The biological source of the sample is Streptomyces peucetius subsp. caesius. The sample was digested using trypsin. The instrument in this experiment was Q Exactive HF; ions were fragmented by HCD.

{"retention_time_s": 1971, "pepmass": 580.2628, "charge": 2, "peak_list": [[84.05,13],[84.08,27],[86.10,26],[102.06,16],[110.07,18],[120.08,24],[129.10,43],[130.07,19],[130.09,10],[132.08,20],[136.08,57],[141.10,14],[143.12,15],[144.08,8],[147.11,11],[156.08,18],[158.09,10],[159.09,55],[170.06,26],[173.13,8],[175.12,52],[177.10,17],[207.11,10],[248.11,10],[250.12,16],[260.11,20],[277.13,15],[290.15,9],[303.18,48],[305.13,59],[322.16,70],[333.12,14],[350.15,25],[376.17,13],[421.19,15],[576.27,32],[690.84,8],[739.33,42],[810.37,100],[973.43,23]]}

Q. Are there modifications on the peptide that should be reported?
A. No modifications to list.

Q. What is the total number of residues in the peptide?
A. 10 residues.

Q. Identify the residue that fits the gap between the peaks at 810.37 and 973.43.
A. The residue mass of tyrosine (Y) is 163.06, which matches the gap of 163.06.

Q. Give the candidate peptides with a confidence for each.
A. WYAYGTDAGR
Assignment confidence: almost certain

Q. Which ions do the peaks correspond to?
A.
ion	m/z
immonium Y	136.08
y1-NH3	158.09
immonium W	159.09
y1	175.12
y3	303.18
a2	322.16
b2	350.15
b3	421.19
y6	576.27
y7	739.33
y8	810.37
y9	973.43

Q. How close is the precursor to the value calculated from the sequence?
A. The calculated m/z equals 580.2620; accordingly, the error equals +1.4 ppm.

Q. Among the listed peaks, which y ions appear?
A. y1, y3, y6, y7, y8 and y9.

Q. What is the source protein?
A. Immune inhibitor A (OGH68_13245, A0ABY6I6I0), residues 322 to 331.